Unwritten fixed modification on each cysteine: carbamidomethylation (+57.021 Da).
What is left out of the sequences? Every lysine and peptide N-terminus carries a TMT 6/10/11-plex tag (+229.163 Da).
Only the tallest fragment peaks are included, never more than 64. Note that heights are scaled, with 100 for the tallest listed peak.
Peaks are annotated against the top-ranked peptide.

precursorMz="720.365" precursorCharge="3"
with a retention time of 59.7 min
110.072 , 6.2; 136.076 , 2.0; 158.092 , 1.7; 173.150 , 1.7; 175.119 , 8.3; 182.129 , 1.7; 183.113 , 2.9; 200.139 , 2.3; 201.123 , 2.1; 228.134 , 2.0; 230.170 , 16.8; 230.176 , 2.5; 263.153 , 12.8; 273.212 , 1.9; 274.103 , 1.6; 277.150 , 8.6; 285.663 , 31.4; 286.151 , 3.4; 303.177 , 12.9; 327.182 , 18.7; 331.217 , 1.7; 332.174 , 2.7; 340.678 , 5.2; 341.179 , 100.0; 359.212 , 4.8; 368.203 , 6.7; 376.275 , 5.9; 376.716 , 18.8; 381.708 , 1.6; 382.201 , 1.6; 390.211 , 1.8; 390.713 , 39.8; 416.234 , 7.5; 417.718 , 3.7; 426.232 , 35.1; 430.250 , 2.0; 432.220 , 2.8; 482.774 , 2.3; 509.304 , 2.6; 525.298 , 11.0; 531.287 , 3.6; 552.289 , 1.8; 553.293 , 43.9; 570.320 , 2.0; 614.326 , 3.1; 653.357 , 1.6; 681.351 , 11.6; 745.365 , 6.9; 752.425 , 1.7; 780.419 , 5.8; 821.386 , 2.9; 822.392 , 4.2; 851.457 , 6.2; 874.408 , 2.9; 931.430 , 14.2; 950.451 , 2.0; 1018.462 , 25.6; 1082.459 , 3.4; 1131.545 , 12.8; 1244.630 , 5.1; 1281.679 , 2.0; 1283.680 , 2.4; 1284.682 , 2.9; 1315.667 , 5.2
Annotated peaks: [(175.119, "y1"), (303.177, "y2"), (432.220, "y3"), (531.287, "y4"), (1082.459, "y9"), (359.212, "b1"), (416.234, "b2"), (553.293, "b3"), (277.150, "b3²⁺"), (681.351, "b4"), (341.179, "b4²⁺"), (780.419, "b5"), (390.713, "b5²⁺"), (851.457, "b6"), (426.232, "b6²⁺"), (482.774, "b7²⁺"), (158.092, "y1-NH3"), (286.151, "y2-NH3"), (614.326, "y5-CH4SO"), (745.365, "y6-CH4SO"), (874.408, "y7-CH4SO"), (931.430, "y8-CH4SO"), (1018.462, "y9-CH4SO"), (1131.545, "y10-CH4SO"), (1244.630, "y11-CH4SO"), (1315.667, "y12-CH4SO"), (332.174, "b4-H2O²⁺"), (381.708, "b5-H2O²⁺"), (382.201, "b5-NH3²⁺"), (417.718, "b6-NH3²⁺"), (331.217, "a1"), (525.298, "a3"), (653.357, "a4"), (752.425, "a5"), (183.113, "int(LS-H2O)"), (200.139, "int(QV-CO)"), (201.123, "int(LS)"), (228.134, "int(QV)"), (274.103, "int(SGE)"), (110.072, "Imm-H"), (230.170, "intact tag")]
Potential peptides:
- EGHQVALLSGEMM[Oxidation]VEQR, 50%
- EGHQVALLSGEM[Oxidation]MVEQR, 50%

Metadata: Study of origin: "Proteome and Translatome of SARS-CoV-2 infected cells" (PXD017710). The sample was prepared from Homo sapiens. Sample details: run type: fraction series; material: cells; fraction: 3. The protease used was trypsin. Run on Q Exactive HF, fragmented with HCD.